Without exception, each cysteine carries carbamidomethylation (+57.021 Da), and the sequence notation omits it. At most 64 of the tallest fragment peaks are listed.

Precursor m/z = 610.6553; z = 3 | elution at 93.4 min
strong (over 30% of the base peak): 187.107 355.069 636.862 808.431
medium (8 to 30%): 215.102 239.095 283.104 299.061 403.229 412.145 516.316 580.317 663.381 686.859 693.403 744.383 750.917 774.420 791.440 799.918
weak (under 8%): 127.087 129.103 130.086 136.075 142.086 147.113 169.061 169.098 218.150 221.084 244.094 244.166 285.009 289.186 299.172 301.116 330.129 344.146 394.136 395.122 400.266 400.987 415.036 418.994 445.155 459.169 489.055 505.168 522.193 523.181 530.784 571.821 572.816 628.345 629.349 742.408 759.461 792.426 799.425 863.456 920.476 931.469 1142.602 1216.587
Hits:
* DVDDLIVQFRNDRPK (0.99)
Precursor error: +0.5 ppm
Matched intensity: 50%
Cleavages seen: 9 of 14
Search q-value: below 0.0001
From protein: Hydrolase (BATR1942_03085, A0ABN3Z6U3)
Position in protein: 141-155
Stretches of unproven order: D1-V2, Q8-D12
Peak identities: 129.103: y1-H2O, 130.086: y1-NH3, 147.113: y1, 187.107: a2, 215.102: b2, 244.166: y2, 330.129: b3, 344.146: internal-DDL, 400.266: y3, 445.155: b4, 530.784: y8(2+), 580.317: y9(2+), 628.345: y10-NH3(2+), 636.862: y10(2+), 693.403: y11(2+), 742.408: y12-NH3(2+), 750.917: y12(2+), 799.425: y13-H2O(2+), 799.918: y13-NH3(2+), 808.431: y13(2+), 1142.602: y9-NH3

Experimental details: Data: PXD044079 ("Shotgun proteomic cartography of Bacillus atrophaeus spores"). The sample is from Bacillus atrophaeus ATCC 9372. Recorded for this sample: strain: ATCC 9372; material: spores; extract: SDS-PAGE single band, trypsin digest. The digestion used trypsin. The instrument used was Q Exactive HF.